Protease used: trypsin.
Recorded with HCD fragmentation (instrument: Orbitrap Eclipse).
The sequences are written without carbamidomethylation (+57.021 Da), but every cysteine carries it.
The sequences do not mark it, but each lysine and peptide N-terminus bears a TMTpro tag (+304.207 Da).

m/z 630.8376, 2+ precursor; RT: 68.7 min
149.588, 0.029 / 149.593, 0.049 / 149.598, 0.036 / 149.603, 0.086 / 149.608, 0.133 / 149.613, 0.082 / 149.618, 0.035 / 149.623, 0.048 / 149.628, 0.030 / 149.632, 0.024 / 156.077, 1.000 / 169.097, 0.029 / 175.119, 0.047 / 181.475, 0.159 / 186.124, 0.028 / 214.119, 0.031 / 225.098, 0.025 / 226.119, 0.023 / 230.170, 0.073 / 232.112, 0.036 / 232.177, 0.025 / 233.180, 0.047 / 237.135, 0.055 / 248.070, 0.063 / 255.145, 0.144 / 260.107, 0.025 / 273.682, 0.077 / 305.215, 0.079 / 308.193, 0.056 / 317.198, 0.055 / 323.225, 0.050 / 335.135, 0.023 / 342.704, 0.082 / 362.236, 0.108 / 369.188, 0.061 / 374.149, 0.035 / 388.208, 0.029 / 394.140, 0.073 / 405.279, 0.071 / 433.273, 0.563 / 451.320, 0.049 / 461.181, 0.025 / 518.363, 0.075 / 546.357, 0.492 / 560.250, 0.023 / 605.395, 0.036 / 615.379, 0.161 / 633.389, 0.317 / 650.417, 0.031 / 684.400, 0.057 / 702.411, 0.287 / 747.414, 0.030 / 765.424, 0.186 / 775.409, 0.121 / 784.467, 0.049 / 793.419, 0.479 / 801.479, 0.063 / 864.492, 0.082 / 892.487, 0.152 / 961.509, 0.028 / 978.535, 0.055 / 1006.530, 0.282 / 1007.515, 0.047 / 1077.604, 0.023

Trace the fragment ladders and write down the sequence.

Given a precursor m/z of 630.8376 and a charge of 2+, the neutral mass equals 1259.661 Da.

Starting from water plus a proton (19.018), the y series reads from the C-terminus:
y1 156.077: +137.059 = H
y2 255.145: +99.068 = V
y3 369.188: +114.043 = N
Subtract the last y ion from the whole peptide (MH+): 891.48 = an unresolved gap

b series, N-terminal end first, starting from the mass of a proton (1.007):
b1 362.236: +361.229 = G with the terminal +304.21
b2 433.273: +71.037 = A
b3 546.357: +113.084 = L/I
b4 633.389: +87.032 = S
b5 793.419: +160.030 = C(+57.02)
b6 892.487: +99.068 = V
b7 1006.530: +114.043 = N
From the last b ion up to MH+ less water: 236.13 = perhaps H + V (order unknown)

Answer: the peptide is GAISCVNVH, with calculated mass 1259.662 Da. The mass differences alone cannot distinguish L from I.

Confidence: 99%
What each peak is:
| m/z | ion |
|---|---|
| 156.077 | y1 |
| 186.124 | internal VN-CO |
| 214.119 | internal VN |
| 226.119 | y4-NH3 2+ |
| 232.112 | internal CV-CO |
| 237.135 | y2-H2O |
| 248.070 | internal SC |
| 255.145 | y2 |
| 260.107 | internal CV |
| 305.215 | tag ion |
| 362.236 | b1 |
| 369.188 | y3 |
| 374.149 | internal CVN |
| 405.279 | a2 |
| 433.273 | b2 |
| 461.181 | internal SCVN |
| 518.363 | a3 |
| 546.357 | b3 |
| 605.395 | a4 |
| 615.379 | b4-H2O |
| 633.389 | b4 |
| 765.424 | a5 |
| 775.409 | b5-H2O |
| 793.419 | b5 |
| 864.492 | a6 |
| 892.487 | b6 |
| 978.535 | a7 |
| 1006.530 | b7 |